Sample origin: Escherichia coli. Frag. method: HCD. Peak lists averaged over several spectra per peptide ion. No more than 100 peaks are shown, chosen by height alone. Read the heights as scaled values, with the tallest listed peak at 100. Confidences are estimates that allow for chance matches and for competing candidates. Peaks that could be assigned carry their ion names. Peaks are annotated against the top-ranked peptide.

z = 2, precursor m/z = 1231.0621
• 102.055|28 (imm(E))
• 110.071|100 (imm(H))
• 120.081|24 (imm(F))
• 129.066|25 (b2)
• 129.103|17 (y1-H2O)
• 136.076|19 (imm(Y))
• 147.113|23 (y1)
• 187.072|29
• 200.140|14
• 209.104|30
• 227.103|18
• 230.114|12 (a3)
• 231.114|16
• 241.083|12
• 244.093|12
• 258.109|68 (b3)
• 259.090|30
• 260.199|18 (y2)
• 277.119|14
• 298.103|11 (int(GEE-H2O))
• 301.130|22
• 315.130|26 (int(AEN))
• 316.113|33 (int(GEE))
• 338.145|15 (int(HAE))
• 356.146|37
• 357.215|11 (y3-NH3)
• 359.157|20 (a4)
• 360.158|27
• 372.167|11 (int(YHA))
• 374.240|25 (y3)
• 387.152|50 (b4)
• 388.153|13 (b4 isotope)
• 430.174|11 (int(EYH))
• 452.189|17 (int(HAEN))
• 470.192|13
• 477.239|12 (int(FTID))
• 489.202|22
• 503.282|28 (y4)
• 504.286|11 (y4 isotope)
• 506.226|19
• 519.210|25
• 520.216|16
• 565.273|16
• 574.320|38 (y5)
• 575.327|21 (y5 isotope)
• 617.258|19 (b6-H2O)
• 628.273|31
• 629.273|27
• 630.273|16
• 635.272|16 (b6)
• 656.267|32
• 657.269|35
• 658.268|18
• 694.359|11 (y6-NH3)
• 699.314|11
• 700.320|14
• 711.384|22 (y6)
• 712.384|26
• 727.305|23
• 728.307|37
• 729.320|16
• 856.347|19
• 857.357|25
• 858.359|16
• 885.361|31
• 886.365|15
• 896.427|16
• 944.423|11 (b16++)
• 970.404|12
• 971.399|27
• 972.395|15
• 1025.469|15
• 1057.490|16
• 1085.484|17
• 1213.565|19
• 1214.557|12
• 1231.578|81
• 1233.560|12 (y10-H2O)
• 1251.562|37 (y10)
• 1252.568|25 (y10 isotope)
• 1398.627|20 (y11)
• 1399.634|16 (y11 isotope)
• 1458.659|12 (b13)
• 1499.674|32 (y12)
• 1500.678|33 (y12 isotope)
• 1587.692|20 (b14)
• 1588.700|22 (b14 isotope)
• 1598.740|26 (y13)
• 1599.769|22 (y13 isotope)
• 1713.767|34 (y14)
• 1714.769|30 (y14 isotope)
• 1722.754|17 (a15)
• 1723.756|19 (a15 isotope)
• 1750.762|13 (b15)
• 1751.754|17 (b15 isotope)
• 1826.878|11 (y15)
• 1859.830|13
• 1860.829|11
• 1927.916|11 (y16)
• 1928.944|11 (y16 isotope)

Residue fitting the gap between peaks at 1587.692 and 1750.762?
The spacing comes out at 163.070. That corresponds to tyrosine (Y), residue mass 163.063.

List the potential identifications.
AGEEFTIDVTFPEEYHAENLK with a sodium ion in place of a proton (+21.982 Da) (unlocalised)
Match probability: 0.99

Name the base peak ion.
The peak at m/z 110.071 is the ion imm(H), which here means the immonium ion of histidine.

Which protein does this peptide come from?
Trigger factor (tig, P0A850), residues 207 to 227.

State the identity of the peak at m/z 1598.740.
Identity of m/z 1598.740: y13 - the last 13 residues (VTFPEEYHAENLK), charge 1+.